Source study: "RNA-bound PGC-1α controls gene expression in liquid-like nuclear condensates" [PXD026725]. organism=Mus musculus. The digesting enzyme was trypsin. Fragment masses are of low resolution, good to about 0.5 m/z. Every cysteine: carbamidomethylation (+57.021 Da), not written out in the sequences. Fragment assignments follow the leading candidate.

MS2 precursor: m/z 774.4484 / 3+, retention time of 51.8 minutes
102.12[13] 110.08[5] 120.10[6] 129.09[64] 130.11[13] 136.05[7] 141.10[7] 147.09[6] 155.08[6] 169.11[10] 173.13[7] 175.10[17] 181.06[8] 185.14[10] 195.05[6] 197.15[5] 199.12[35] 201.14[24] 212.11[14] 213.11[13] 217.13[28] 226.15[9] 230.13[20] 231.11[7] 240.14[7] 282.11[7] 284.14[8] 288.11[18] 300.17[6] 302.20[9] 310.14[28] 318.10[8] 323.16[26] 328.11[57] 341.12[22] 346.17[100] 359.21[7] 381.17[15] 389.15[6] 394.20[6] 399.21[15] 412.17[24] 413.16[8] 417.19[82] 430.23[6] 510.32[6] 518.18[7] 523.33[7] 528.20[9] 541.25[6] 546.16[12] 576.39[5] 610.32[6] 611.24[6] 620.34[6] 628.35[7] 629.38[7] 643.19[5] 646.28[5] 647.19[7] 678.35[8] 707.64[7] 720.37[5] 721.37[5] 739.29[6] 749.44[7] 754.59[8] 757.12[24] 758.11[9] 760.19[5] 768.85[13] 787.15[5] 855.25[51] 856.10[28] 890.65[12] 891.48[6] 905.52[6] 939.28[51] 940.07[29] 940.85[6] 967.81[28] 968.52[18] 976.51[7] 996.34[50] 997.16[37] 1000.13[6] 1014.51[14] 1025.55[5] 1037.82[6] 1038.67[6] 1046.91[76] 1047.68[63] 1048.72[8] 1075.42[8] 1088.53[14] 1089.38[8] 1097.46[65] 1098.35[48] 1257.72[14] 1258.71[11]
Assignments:
175.10 y1 +R
288.11 y2 +L
678.35 y6
749.44 y7 +A
905.52 y9 +GV
976.51 y10 +A
1257.72 y13 +PAI
707.64 y14++ +R
757.12 y15++ +V
855.25 y17++ +PV
939.28 y19++ +PA
967.81 y20++ +G
996.34 y21++ +G
1046.91 y22++ +T
1097.46 y23++ +T
230.13 b2 +KT
787.15 b17++
212.11 b2-H2O
890.65 y18++ or b10-H2O
1258.71 y13 13C
Possible identities:
- KTTGGPAPVVRPAIAGVATTTSLR 99%
Modified residues: none; Calculated monoisotopic mass: 2320.3227 Da; Mass error: +0.3 ppm; Intensity explained: 29%; Backbone bonds with an ion: 15 of 23; Protein: Nascent polypeptide-associated complex subunit alpha, muscle-specific form (Naca, P70670); Protein positions: 539-562; Protein's organism: Mus musculus; Observed mass: 2320.323 Da